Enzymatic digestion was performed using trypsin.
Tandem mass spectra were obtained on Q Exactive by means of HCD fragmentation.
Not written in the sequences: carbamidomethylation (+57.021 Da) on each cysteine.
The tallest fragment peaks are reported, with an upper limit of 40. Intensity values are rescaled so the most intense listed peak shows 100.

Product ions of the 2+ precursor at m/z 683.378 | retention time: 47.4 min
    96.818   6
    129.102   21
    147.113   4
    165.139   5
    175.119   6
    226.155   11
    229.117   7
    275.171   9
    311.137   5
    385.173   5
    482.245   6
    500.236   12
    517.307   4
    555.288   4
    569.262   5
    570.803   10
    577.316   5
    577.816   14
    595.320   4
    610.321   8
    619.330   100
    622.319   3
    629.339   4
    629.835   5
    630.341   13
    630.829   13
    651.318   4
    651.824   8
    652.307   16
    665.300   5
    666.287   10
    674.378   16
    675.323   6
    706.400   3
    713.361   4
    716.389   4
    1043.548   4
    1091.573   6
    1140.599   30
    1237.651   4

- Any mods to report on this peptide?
  No reportable modification.

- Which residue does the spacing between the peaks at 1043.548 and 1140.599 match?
  Difference 97.051, in line with proline (P) (residue mass 97.053).

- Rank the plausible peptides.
  KPPSAELRPDQK (99%)

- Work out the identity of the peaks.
  619.330: y11(2+) | 1140.599: y10 | 129.102: y1-H2O | 674.378: precursor-H2O(2+) | 226.155: b2 | 570.803: y10(2+) | 275.171: y2 | 610.321: b6 | 1091.573: b10 | 385.173: int. PSAE | 147.113: y1 | 1237.651: y11 | 1043.548: y9

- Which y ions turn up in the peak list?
  y1, y2, y9, y10 and y11.